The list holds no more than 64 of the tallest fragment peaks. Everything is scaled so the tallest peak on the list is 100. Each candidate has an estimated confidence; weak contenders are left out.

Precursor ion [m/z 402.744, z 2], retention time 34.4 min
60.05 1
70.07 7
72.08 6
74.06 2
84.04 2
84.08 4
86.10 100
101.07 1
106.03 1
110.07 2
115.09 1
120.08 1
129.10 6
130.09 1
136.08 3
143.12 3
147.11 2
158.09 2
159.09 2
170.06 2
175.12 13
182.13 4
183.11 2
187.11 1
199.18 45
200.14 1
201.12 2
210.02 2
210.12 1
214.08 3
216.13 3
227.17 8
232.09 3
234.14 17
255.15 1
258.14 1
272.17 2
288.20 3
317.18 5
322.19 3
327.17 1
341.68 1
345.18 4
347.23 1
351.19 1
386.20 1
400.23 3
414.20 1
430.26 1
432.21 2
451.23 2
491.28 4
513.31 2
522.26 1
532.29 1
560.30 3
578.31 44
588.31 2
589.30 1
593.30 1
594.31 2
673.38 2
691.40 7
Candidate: LLSSGISK (prob. 0.99)
Calculated mass: 803.4753 Da
Matched intensity: 73%
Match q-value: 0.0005
Organism: Amycolatopsis mediterranei
Order not shown by the fragments: S4-G5
Peak identities: 60.05 imm(S), 84.08 imm(K-NH3), 86.10 imm(L/I), 129.10 y1-H2O, 130.09 y1-NH3, 147.11 y1, 183.11 int LS-H2O, 199.18 a2, 201.12 int LS, 214.08 int SSG-H2O, 216.13 y2-H2O, 227.17 b2, 232.09 int SSG, 234.14 y2, 258.14 int SGI, 345.18 int LSSG, 347.23 y3, 491.28 y5, 560.30 y6-H2O, 578.31 y6, 673.38 y7-H2O, 691.40 y7

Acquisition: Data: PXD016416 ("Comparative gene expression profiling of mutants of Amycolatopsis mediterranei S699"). Taxon: Amycolatopsis mediterranei S699. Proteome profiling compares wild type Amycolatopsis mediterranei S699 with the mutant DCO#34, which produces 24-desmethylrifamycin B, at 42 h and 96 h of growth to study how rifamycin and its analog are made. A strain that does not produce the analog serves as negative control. The sample: material: cells. Cleavage enzyme: trypsin. The instrument in this experiment was Q Exactive.